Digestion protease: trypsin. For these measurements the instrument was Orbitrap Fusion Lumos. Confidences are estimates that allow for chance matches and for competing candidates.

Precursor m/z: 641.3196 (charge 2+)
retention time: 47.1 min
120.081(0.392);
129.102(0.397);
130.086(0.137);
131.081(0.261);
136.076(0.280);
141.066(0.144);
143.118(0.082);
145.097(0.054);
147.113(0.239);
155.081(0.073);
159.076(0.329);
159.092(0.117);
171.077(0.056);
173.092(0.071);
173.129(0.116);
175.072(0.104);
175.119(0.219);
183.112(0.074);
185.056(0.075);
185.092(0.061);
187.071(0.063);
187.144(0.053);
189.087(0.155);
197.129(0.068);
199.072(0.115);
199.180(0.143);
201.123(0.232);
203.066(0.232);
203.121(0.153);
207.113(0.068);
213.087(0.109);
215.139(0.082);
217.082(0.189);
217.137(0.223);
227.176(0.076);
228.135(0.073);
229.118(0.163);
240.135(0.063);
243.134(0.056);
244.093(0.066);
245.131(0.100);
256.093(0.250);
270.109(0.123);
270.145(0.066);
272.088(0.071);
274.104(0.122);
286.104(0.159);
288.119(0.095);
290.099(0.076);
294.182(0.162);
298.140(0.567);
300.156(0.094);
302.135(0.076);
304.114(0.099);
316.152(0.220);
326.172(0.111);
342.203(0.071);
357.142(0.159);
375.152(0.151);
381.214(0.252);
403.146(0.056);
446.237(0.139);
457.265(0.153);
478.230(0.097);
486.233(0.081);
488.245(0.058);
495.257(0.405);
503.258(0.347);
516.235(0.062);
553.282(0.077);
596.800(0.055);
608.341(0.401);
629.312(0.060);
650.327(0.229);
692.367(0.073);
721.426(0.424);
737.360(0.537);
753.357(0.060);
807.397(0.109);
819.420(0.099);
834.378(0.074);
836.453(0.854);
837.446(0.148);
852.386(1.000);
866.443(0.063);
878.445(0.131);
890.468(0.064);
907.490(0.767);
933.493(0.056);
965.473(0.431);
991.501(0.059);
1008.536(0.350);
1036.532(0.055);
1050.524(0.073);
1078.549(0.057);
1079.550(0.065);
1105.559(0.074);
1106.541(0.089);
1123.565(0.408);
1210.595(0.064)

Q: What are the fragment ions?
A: imm F (120.081), y1-H2O (129.102), y1-NH3 (130.086), a2 (131.081), b2-H2O (141.066), internal TA-CO (145.097), y1 (147.113), internal TA-H2O (155.081), b2 (159.076), internal TA (173.092), internal SN[+0.9840]-CO (175.072), internal SN[+0.9840]-H2O (185.056), internal AD (187.071), internal N[+0.9840]T-CO (189.087), internal N[+0.9840]T-H2O (199.072), internal LL-CO (199.180), internal DL-CO (201.123), internal SN[+0.9840] (203.066), internal N[+0.9840]T (217.082), internal LL (227.176), internal LN (228.135), internal DL (229.118), b3-H2O (256.093), internal N[+0.9840]TA-H2O (270.109), b3 (274.104), internal SN[+0.9840]T-H2O (286.104), internal N[+0.9840]TA (288.119), y2 (294.182), internal ADL (300.156), internal SN[+0.9840]T (304.114), internal DLL (342.203), b4-H2O (357.142), b4 (375.152), y3 (381.214), internal N[+0.9840]TAD (403.146), y4-NH3 (478.230), y4 (495.257), y10-H2O²⁺ (553.282), y11-H2O²⁺ (596.800), y5 (608.341), y6 (721.426), y7-NH3 (819.420), y7 (836.453), y8-NH3 (890.468), y8 (907.490), y9 (1008.536), y10-H2O (1105.559), y10-NH3 (1106.541), y10 (1123.565), y11 (1210.595)

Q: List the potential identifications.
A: {"ASN[+0.9840]TADLLNSFK": "99%"}

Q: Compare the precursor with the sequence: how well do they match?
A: Computed m/z 641.3197, giving -0.2 ppm error.

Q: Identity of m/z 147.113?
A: At m/z 147.113: y1, corresponding to the last residue (K), charge 1+.

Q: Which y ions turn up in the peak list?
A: y1, y2, y3, y4, y5, y6, y7, y8, y9, y10 and y11.